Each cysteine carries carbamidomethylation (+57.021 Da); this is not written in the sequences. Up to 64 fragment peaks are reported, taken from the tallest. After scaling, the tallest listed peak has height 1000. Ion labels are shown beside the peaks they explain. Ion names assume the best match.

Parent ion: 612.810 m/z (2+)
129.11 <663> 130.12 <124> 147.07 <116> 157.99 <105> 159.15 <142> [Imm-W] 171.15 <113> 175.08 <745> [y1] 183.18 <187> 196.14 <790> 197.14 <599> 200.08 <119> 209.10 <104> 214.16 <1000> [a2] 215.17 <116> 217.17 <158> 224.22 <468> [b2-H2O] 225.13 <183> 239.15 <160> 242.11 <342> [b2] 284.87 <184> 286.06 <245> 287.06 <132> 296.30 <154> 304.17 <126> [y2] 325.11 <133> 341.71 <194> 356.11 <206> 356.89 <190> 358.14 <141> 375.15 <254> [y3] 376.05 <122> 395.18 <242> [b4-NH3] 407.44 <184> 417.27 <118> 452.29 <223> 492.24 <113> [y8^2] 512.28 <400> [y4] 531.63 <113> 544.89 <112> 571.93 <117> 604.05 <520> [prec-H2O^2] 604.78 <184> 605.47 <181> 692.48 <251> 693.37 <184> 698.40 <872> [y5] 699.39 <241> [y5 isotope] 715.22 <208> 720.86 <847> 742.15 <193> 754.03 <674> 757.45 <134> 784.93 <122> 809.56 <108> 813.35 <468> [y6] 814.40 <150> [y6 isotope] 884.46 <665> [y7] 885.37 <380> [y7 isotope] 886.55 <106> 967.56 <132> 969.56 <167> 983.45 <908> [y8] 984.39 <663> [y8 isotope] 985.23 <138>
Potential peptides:
1. QIVADWHAER | firm
PTMs: none
Formula: C54H81N17O16
Intensity explained: 47%
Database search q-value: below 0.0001
From protein: Precorrin-6A synthase (Deacetylating) (cobF, A0R3P7)
Observed mass: 1223.605 Da
Residues whose order the peaks leave open: Q1-I2

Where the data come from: The sample was sourced from Mycolicibacterium smegmatis. Recorded for this sample: material: whole cells; medium: Middlebrook 7H9; time: mid-exponential phase (OD600 0.8); genotype: nagA deletion mutant. Proteins were subjected to digestion with trypsin. Source instrument: Orbitrap Fusion. Fragment tolerance: 0.5 m/z.